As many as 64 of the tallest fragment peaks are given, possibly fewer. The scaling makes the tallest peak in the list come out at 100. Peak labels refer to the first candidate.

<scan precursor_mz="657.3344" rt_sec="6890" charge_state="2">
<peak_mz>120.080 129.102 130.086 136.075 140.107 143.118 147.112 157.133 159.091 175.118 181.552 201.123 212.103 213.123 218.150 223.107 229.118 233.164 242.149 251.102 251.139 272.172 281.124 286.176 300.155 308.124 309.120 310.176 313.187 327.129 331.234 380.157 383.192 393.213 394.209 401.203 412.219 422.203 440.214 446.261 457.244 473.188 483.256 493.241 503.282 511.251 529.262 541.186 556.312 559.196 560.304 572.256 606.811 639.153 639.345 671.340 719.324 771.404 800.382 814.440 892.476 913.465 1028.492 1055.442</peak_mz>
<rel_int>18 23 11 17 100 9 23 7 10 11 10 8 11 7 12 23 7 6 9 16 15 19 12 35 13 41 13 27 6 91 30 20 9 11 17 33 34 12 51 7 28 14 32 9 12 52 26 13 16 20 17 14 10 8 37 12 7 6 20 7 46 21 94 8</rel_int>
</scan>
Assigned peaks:
Imm-F	120.080
y1-H2O	129.102
y1-NH3	130.086
Imm-Y	136.075
y1	147.112
b2	286.176
y2	310.176
b3-H2O	383.192
b3	401.203
y3-NH3	440.214
y3	457.244
int. DIED	473.188
y4	556.312
y9²⁺	606.811
y5	671.340
y6	800.382
y7	913.465
y8	1028.492
Match: TK[Propionyl]DIEDVFYK
Probability correct: 0.90
Chemical formula: C61H92N12O20 | Mass error: -0.6 ppm | Protein match: Serine/arginine-rich splicing factor 1 (SRSF1, Q07955) | Taxon: Homo sapiens | Precursor neutral mass: 1312.654 Da | Residues the ladder does not order: none

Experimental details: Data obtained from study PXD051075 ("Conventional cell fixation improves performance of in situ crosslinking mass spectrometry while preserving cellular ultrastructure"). Species in the dataset: Escherichia coli and Homo sapiens. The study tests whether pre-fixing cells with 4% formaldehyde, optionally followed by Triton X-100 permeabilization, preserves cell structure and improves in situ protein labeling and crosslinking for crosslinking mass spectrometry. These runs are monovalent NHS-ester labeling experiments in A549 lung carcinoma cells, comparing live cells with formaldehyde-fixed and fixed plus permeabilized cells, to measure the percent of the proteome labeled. Recorded for this sample: strain: A549; material: cells; treatment: 4% formaldehyde fixation; dose: 1 mM labeling reagent; time: 30 min labeling; medium: Ham's F-12K with 10% FBS. Proteolytic enzyme: trypsin. The instrument in this experiment was Orbitrap Eclipse; ions were fragmented by HCD.